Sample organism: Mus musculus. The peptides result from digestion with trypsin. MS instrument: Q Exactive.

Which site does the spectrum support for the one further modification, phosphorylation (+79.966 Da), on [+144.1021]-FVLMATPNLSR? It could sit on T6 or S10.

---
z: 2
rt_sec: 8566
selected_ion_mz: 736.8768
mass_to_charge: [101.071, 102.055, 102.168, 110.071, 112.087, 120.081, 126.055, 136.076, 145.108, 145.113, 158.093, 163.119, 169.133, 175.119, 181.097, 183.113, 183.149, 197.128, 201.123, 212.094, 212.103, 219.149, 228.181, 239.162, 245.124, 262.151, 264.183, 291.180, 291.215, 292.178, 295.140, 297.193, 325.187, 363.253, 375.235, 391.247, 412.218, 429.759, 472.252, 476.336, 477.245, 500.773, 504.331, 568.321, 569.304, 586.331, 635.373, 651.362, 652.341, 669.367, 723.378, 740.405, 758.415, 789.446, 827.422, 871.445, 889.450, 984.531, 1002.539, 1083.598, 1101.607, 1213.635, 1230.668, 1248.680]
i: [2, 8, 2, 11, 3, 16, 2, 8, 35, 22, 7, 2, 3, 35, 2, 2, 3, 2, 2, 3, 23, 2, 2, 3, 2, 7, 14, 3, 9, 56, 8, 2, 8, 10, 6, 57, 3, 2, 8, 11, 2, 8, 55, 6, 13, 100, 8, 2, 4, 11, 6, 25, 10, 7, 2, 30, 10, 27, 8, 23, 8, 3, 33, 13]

The modification resides on T6; written in full, [+144.1021]-FVLMAT[+79.9663]PNLSR. The modification must be on T6, not on S10, to fit y2+ at 262.151, y3+ at 375.235 and y5+ at 586.331.

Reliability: 99%
Fragment matches:
y5+	586.331
b2+	391.247
b1+	292.178
b3+	504.331
intact tag	145.108
y1+	175.119
y8-H3PO4+	871.445
y9-H3PO4+	984.531
y7-H3PO4+	740.405
y10-H3PO4+	1083.598
internal PN	212.103
immonium F	120.081
a1+	264.183
y5-NH3+	569.304
a3+	476.336
y6-H3PO4+	669.367
a2+	363.253
b4+	635.373
internal PNL	325.187
y4-NH3+	472.252
b6-H3PO4+	789.446
y2+	262.151
y1-NH3+	158.093
y3+	375.235
y5-H2O+	568.321
immonium R-NH3	112.087
internal PNLS	412.218
y2-NH3+	245.124
internal LS	201.123
internal LS-H2O	183.113